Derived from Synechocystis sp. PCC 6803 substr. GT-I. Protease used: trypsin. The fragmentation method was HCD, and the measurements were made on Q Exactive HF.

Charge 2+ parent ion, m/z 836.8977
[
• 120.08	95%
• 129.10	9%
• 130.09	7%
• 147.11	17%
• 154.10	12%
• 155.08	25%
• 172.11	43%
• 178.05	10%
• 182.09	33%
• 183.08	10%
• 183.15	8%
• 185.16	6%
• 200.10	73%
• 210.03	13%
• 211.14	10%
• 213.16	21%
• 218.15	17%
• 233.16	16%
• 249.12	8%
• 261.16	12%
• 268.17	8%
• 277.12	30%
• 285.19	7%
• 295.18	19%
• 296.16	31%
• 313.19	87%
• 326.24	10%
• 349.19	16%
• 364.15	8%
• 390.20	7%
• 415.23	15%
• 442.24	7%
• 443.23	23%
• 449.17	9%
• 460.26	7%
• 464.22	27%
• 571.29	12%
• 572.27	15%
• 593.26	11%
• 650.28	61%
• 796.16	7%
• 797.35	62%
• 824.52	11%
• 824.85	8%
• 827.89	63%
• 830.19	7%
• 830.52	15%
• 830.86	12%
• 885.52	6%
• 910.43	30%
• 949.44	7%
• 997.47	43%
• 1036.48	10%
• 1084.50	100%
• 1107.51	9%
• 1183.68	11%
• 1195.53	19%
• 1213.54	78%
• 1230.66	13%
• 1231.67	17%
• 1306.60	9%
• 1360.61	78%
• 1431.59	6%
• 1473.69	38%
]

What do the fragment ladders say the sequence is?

The precursor ion (m/z 836.8977, charge 2+) has a neutral mass of 1671.781 Da.

y series, C-terminal residue first, counted from water plus a proton (19.018):
y1 147.11: +128.09 = K
y2 218.15: +71.04 = A
y3 349.19: +131.04 = M
y4 464.22: +115.03 = D
y5 593.26: +129.04 = E
y6 650.28: +57.02 = G
y7 797.35: +147.07 = F
y8 910.43: +113.08 = L/I
y9 997.47: +87.04 = S
y10 1084.50: +87.03 = S
y11 1213.54: +129.04 = E
y12 1360.61: +147.07 = F
y13 1473.69: +113.08 = L/I
What is left from the last y ion to MH+: 199.10 = a mass that would fit A + Q

b ladder as read from the N-terminus, with a proton (1.007) as the base:
b2 200.10: +199.09 = a mass that would fit A + Q
b3 313.19: +113.09 = L/I
b4 460.26: +147.07 = F

From these steps alone: (199.09 Da)LFESSLFGEDMAK. I and L are not distinguished.

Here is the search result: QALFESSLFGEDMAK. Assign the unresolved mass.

QA weighs 199.096, for the gap of 199.09.
Peptide mass: 1671.781 Da (calculated).

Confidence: very strong
Marked peaks: 120.08 (immonium F), 129.10 (y1-18), 130.09 (y1-17), 147.11 (y1), 172.11 (a2), 182.09 (b2-18), 183.08 (b2-17), 200.10 (b2), 218.15 (y2), 233.16 (LF-28 internal), 249.12 (FE-28 internal), 261.16 (LF internal), 277.12 (FE internal), 285.19 (a3), 295.18 (b3-18), 296.16 (b3-17), 313.19 (b3), 349.19 (y3), 364.15 (FES internal), 390.20 (LFE internal), 442.24 (b4-18), 443.23 (b4-17), 449.17 (FGED internal), 460.26 (b4), 464.22 (y4), 571.29 (b5-18), 572.27 (b5-17), 593.26 (y5), 650.28 (y6), 797.35 (y7), 827.89 (parent-18^2), 910.43 (y8), 997.47 (y9), 1084.50 (y10), 1195.53 (y11-18), 1213.54 (y11), 1306.60 (b12-18), 1360.61 (y12), 1473.69 (y13)